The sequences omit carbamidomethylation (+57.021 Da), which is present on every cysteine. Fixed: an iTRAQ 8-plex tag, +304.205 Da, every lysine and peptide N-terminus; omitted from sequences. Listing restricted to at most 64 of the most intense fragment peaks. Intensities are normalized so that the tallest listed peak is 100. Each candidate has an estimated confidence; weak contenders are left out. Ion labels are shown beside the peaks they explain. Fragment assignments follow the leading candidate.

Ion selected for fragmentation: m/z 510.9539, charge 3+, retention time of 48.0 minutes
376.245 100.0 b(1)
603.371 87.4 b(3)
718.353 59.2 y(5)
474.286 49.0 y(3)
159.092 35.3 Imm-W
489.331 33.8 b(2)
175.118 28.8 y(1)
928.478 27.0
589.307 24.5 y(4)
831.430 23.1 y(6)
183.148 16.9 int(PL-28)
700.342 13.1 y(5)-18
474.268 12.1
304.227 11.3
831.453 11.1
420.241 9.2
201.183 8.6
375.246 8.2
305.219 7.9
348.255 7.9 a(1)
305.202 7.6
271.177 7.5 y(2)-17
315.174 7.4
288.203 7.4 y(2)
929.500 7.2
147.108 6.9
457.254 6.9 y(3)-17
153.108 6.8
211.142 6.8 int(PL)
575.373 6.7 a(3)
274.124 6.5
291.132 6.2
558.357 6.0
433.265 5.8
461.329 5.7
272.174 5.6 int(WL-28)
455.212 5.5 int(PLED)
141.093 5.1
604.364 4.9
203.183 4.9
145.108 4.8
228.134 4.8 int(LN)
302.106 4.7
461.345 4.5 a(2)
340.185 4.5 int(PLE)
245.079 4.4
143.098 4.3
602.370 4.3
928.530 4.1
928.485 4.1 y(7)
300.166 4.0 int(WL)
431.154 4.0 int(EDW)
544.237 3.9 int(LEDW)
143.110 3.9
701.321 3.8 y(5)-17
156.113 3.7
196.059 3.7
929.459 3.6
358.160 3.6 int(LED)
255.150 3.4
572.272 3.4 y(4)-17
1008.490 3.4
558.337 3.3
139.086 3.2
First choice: ALNPLEDWLR
Certainty: 0.99
Close rivals: none
Modifications: only the fixed ones; Elemental formula: C63[13C]7H111N18[15N]O19; Calculated monoisotopic mass: 1529.8509 Da; Precursor error: -7.2 ppm; Share of listed intensity explained: 71%; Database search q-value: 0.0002; Taxon: Mus musculus; Order not shown by the fragments: none

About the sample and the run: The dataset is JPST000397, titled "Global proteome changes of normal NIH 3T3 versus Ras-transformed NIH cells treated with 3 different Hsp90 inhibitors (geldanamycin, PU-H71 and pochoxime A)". The sample was obtained from Mus musculus. Recorded for this sample: material: cultured fibroblast cells; time: 24 h treatment; medium: DMEM with 10% fetal bovine serum; mixed in run: normal NIH-3T3 and Ras-transformed NIH-3T3 cells treated with vehicle (DMSO), geldanamycin, PU-H71 or pochoxime A. The enzyme used for digestion was trypsin. Acquisition instrument: TripleTOF 5600.